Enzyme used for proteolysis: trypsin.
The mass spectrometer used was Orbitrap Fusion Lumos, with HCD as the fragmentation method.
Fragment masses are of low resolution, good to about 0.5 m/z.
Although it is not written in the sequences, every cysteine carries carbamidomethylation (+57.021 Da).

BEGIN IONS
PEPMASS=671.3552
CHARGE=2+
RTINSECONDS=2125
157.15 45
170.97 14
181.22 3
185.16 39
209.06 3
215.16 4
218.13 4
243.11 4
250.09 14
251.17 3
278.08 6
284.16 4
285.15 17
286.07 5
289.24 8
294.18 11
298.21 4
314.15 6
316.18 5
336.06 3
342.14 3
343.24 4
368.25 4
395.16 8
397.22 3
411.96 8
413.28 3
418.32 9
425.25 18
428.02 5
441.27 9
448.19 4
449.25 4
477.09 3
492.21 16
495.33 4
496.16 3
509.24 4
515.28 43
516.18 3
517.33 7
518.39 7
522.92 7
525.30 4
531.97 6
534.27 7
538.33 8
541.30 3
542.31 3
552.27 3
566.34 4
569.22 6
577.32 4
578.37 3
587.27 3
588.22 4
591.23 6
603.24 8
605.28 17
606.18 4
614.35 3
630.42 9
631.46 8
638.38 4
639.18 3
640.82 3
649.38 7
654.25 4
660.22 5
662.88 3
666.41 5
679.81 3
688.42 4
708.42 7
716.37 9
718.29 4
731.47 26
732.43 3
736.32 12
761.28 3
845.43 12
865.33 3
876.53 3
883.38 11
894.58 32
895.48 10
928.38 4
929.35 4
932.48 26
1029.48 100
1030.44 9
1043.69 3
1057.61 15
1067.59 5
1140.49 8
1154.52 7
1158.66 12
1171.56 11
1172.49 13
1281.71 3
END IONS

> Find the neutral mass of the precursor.
The calculation (m/z − 1.00728) × 2 returns 1340.696 Da.

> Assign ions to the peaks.
218.13 is y2 +AK, 289.24 is y3 +A, 418.32 is y4 +E, 517.33 is y5 +V, 630.42 is y6 +L, 731.47 is y7 +T, 894.58 is y8 +Y, 1057.61 is y9 +Y, 1171.56 is y10 +N, 285.15 is b3 +AVN, 448.19 is b4 +Y, 876.53 is y8-H2O, 732.43 is y7 iso1, 895.48 is y8 iso1

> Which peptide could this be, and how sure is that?
  AVNYYTLVEAAK, 99%

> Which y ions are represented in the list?
y2, y3, y4, y5, y6, y7, y8, y9 and y10.